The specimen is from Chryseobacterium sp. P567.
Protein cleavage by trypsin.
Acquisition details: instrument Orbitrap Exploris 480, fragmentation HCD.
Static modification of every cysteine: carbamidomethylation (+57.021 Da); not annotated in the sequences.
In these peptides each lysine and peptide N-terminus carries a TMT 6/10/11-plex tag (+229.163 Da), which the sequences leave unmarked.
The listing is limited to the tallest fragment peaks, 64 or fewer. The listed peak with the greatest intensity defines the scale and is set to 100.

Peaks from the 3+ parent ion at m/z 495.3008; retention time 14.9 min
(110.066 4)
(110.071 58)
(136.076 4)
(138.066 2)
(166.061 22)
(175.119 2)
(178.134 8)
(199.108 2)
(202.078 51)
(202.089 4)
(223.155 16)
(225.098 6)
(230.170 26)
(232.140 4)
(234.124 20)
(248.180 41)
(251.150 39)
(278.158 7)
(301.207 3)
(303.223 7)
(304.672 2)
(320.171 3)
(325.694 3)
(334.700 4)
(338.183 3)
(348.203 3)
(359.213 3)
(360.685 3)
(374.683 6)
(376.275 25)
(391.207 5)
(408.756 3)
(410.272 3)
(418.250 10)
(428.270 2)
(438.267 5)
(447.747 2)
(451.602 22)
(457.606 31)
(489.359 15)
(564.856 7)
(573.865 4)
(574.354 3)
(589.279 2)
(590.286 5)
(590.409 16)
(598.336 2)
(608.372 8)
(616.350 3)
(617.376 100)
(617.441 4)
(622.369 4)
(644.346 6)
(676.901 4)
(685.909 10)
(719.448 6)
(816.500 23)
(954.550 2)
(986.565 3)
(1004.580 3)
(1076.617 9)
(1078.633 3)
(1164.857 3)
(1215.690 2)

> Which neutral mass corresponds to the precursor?
Neutral mass = 3 × (m/z − 1.00728) = 1482.881 Da.

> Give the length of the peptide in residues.
A total of 9 residues.

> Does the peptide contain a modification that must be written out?
No modification to report.

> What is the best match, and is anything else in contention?
LHSTPETIK (prob. 99%)

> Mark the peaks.
110.071 is H immonium, 230.170 is intact tag, 325.694 is b4-H2O++, 334.700 is b4++, 376.275 is y1, 408.756 is y5++, 447.747 is b6++, 489.359 is y2, 590.409 is y3, 719.448 is y4, 816.500 is y5, 986.565 is y7-H2O, 1004.580 is y7

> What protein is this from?
Uroporphyrinogen decarboxylase (hemE, A0A0N0ZW07, Chryseobacterium indologenes), residues 289 to 297 (shared; other genes: 1).

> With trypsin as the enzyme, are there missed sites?
It has none.